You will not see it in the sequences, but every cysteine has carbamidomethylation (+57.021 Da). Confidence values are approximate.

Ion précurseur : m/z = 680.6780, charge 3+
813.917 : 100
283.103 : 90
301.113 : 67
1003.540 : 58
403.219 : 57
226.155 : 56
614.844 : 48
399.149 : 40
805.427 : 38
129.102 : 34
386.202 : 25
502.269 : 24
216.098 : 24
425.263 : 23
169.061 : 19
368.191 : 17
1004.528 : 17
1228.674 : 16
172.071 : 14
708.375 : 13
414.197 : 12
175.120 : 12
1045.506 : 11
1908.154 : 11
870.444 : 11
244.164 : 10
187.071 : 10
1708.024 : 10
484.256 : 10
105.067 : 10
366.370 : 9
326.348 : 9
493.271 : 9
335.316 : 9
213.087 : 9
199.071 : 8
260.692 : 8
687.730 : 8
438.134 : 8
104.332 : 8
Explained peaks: 175.120 (y1), 425.263 (y3), 708.375 (y6), 805.427 (y7), 403.219 (y7(2+)), 1003.540 (y9), 502.269 (y9(2+)), 1228.674 (y11), 614.844 (y11(2+)), 813.917 (y15(2+)), 870.444 (y16(2+)), 187.071 (b2), 301.113 (b3), 414.197 (b4), 493.271 (y9-18(2+)), 169.061 (b2-18), 283.103 (b3-18), 386.202 (a4), 172.071 (int GN), 213.087 (int PD), 226.155 (int PK), 399.149 (int PDAD)
Hits:
- EGNLPDADPKPTPPADHLR (prob. 0.99)
Modifications: none | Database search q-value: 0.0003 | Taxon: Physcomitrium patens | Residues whose order the peaks leave open: E1-G2, P5-D8, P9-K10, P11-T12, P14-D16, H17-L18

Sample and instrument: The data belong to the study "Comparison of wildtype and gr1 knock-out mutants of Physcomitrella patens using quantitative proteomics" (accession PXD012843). Material from Physcomitrium patens was analysed. Conditions of this sample: material: protonema; treatment: high light; time: 1 h; mixed genotypes: wild type background (plastid roGFP2 sensor line) and gr1 knockout. The peptides come from proteins digested with trypsin. The mass spectrometer used was Q Exactive, with HCD as the fragmentation method.